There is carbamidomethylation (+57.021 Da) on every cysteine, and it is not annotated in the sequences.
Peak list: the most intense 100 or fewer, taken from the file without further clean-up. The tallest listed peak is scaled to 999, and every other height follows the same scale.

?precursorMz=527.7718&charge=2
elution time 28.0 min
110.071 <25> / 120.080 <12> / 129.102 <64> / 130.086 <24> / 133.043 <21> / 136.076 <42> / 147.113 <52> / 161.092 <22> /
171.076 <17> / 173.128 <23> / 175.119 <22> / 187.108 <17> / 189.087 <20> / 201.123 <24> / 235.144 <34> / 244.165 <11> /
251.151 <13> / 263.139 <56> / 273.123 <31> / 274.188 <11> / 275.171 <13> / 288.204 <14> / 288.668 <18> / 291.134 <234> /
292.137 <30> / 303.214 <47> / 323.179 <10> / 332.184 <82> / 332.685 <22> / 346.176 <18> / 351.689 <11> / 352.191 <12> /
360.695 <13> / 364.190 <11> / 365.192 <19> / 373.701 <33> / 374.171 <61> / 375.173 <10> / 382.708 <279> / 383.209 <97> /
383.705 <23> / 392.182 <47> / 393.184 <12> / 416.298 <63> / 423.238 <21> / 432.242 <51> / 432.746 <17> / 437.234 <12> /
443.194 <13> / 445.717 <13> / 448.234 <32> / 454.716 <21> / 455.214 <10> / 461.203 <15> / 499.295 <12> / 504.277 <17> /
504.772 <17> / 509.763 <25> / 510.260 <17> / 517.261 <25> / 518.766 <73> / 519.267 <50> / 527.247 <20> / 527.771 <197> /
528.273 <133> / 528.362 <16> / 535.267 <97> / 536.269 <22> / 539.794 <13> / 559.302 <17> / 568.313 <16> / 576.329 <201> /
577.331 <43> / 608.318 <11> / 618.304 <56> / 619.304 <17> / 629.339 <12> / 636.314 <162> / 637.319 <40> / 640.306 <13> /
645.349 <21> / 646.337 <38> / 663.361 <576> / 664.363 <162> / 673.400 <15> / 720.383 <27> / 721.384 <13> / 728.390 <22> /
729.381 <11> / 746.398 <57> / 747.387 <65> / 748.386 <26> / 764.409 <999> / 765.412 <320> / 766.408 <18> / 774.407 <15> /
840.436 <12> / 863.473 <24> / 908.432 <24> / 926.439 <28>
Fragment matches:
ion	m/z
y1-H2O	129.102
y1-NH3	130.086
imm. C(cam)	133.043
imm. Y	136.076
y1	147.113
TS-CO internal	161.092
TS-H2O internal	171.076
VT-CO internal	173.128
TS internal	189.087
VT internal	201.123
a2	263.139
b2-H2O	273.123
y4^2	288.668
b2	291.134
b2 isotope	292.137
y2	303.214
y5-H2O^2	323.179
y5^2	332.184
y5^2 isotope	332.685
a3	364.190
y6-H2O^2	373.701
b3-H2O	374.171
b3-H2O isotope	375.173
y6^2	382.708
y6^2 isotope	383.209
b3	392.182
b3 isotope	393.184
y3	416.298
y7-H2O^2	423.238
y7^2	432.242
y7^2 isotope	432.746
b7-H2O^2	445.717
b7^2	454.716
b7^2 isotope	455.214
b4-H2O	461.203
p-H2O^2	518.766
p-H2O^2 isotope	519.267
p^2	527.771
p^2 isotope	528.273
y4-NH3	559.302
y4	576.329
y4 isotope	577.331
y5-H2O	645.349
y5-NH3	646.337
y5	663.361
y5 isotope	664.363
y6-H2O	746.398
y6-NH3	747.387
y6-NH3 isotope	748.386
y6	764.409
y6 isotope	765.412
y6 2nd isotope	766.408
y7	863.473
b7	908.432
Possible peptides:
1) (+27.99)-YVTSCLRK, 0.85
Elemental formula: C45H75N13O14S; Error: +1.3 ppm; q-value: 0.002; Species: Homo sapiens; Precursor neutral mass: 1053.529 Da

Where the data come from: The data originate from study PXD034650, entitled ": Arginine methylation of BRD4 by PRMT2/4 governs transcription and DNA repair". This one is from Homo sapiens. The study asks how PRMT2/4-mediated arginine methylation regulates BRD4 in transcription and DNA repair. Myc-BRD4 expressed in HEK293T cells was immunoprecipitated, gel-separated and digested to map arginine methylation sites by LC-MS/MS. Experimental condition: strain: HEK293T; material: Myc-BRD4 immunoprecipitate gel band; genotype: overexpression of Myc-BRD4. Protein digestion was performed with trypsin. Mass spectrometer Orbitrap Fusion Lumos, fragmentation HCD.